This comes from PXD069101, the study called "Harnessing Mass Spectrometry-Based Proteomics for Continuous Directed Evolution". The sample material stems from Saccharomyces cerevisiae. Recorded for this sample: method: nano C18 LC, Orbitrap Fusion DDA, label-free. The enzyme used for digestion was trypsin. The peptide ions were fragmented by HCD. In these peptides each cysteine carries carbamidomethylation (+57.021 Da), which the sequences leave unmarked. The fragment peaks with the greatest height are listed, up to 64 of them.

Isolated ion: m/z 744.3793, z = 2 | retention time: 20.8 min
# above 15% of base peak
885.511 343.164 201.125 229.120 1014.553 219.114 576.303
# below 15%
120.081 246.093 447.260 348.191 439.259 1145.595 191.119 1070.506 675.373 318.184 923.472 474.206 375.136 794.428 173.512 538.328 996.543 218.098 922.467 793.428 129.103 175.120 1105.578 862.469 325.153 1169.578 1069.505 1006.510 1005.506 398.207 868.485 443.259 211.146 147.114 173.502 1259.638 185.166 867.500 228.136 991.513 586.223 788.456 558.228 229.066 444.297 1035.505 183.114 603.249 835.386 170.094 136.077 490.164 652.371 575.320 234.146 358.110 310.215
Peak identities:
| m/z | ion |
|---|---|
| 129.103 | y1-H2O |
| 147.114 | y1 |
| 201.125 | a2 |
| 211.146 | internal PL |
| 218.098 | internal NM-CO |
| 228.136 | internal LN |
| 229.120 | b2 |
| 234.146 | y2 |
| 246.093 | internal NM |
| 310.215 | internal PLV |
| 325.153 | b3-H2O |
| 343.164 | b3 |
| 348.191 | y3 |
| 375.136 | internal NME |
| 439.259 | internal EPLV |
| 443.259 | y8^2 |
| 447.260 | y4 |
| 474.206 | b4 |
| 538.328 | internal PLVEV |
| 576.303 | y5 |
| 586.223 | b5-NH3 |
| 603.249 | b5 |
| 652.371 | internal PLVEVN |
| 675.373 | y6 |
| 788.456 | y7 |
| 867.500 | y8-H2O |
| 868.485 | y8-NH3 |
| 885.511 | y8 |
| 996.543 | y9-H2O |
| 1014.553 | y9 |
| 1145.595 | y10 |
| 1259.638 | y11 |
Proposed sequence: DLNMEPLVEVNSK [99%]
PTMs: none
Formula: C63H106N16O23S
Mass error: +6.9 ppm
Cleavages seen: 11 of 12
Protein: Multifunctional tryptophan biosynthesis protein (TRP3, P00937)
Position in protein: 384-396
Species: Saccharomyces cerevisiae
Observed mass: 1486.744 Da